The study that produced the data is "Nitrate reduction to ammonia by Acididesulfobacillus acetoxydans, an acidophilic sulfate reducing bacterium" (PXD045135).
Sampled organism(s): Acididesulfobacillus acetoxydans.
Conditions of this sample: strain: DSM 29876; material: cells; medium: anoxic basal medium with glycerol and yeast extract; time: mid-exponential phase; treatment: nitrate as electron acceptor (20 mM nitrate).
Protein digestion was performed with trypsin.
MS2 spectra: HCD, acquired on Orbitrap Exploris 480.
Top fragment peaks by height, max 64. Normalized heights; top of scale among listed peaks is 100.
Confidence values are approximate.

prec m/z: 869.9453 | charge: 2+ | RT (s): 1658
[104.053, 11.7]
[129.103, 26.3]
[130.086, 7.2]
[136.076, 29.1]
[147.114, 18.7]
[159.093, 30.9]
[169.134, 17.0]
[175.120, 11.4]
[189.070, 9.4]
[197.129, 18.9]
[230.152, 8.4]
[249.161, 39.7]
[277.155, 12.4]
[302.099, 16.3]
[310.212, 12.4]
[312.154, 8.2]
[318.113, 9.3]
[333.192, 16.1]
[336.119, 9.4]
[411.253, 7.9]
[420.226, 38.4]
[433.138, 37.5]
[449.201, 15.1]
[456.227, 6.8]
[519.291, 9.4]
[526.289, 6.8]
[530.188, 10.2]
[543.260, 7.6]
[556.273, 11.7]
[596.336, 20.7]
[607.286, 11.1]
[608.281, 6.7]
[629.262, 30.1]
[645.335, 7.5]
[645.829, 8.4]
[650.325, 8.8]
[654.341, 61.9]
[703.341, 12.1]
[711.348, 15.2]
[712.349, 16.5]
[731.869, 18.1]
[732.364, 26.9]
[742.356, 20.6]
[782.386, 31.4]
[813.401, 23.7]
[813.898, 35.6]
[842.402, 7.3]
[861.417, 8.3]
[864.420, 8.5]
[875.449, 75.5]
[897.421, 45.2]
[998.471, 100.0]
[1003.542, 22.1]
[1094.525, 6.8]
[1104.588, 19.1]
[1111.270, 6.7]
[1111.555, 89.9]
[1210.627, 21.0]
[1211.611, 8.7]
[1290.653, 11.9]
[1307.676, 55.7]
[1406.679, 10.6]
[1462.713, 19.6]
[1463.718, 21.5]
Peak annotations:
y1: 147.11
y2: 333.19
y3: 420.23
y4: 519.29
y5: 650.33
y7: 875.45
y8: 1003.54
y9: 1104.59
y10: 1290.65
y10^2+: 645.83
y11^2+: 703.34
y12: 1462.71
y12^2+: 731.87
y13^2+: 813.40
b2: 277.16
b4: 449.20
b7: 864.42
b12: 1406.68
y1-H2O: 129.10
y1-NH3: 130.09
a2: 249.16
p-NH3^2+: 861.42
internal YGD: 336.12
internal PQMV: 456.23
internal PQMVS: 543.26
imm M: 104.05
imm Y: 136.08
imm W: 159.09
y12^2+ iso1: 732.36
y13^2+ iso1: 813.90
y12 iso1: 1463.72
First choice: IYGDWTKPQMVSWK (0.99)
Modified residues: none | Formula: C82H119N19O21S | Precursor mass error: +12.2 ppm | Intensity explained: 45% | Bond coverage: 12 of 13 | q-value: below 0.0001 | Precursor neutral mass: 1737.876 Da